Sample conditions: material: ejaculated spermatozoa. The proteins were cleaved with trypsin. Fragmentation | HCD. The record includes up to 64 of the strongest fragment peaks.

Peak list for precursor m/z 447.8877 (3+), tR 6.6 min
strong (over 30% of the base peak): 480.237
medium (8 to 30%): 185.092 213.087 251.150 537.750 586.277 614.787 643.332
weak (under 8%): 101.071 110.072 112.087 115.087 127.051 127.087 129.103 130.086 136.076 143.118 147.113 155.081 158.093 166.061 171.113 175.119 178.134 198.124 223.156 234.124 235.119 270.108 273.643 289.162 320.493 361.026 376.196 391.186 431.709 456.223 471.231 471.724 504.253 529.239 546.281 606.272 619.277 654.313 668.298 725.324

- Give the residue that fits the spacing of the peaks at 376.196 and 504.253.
  gap=128.057; residue=glutamine (Q); residue mass=128.059

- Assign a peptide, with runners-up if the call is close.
  LGPDPSRDQGSGR - 99%

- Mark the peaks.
  614.79 y12^2 | 537.75 y10^2 | 213.09 internal PD | 586.28 y11^2 | 185.09 internal PS | 391.19 y11^3 | 471.72 y9-NH3^2 | 127.09 internal GP-CO | 175.12 y1 | 270.11 internal GPD | 504.25 y5 | 471.23 y9-H2O^2 | 171.11 b2 | 143.12 a2 | 431.71 y8^2 | 456.22 internal DPSR | 606.27 y12-NH3^2 | 155.08 internal GP | 376.20 y4 | 101.07 immonium Q | 158.09 y1-NH3 | 529.24 y10-NH3^2 | 112.09 immonium R-NH3 | 668.30 internal PDPSRD | 619.28 y6